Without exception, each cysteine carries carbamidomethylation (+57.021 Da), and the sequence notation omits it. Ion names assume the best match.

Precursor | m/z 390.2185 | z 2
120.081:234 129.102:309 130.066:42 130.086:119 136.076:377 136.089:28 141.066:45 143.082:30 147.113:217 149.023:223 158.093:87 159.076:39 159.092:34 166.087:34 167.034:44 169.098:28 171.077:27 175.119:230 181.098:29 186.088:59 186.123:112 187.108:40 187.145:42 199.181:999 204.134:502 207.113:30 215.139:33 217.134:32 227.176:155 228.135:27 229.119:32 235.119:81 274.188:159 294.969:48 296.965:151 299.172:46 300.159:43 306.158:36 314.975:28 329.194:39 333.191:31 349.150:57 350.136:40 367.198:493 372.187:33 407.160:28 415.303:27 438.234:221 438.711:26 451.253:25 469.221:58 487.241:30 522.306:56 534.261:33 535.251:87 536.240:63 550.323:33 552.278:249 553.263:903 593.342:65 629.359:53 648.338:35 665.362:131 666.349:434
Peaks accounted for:
y1 +K 147.113
y2 +G 204.134
y3 +Y 367.198
y4 +A 438.234
y5 +N(deam) 553.263
y6 +L 666.349
b2 +LL 227.176
y1-H2O 129.102
y1-NH3 130.086
y2-H2O 186.123
y2-NH3 187.108
y5-NH3 536.240
a2 199.181
int LN(deam) 229.119
int N(deam)AY 350.136
immonium Y 136.076
Candidate peptides:
1) LLN(deam)AYGK: very high, 99%
Molecular formula: C36H58N8O11; Theoretical neutral mass: 778.4225 Da; Mass error: -0.1 ppm; Bonds covered: 6 of 6; From protein: Apolipoprotein A-II (apoa2, A0A8P4KSP4); Order taken from the database: none

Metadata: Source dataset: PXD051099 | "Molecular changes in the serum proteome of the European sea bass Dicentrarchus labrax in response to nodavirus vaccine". The sample was sourced from Dicentrarchus labrax. Sample conditions: material: blood serum. Digestion was done with trypsin. Instrument: Orbitrap Exploris 480.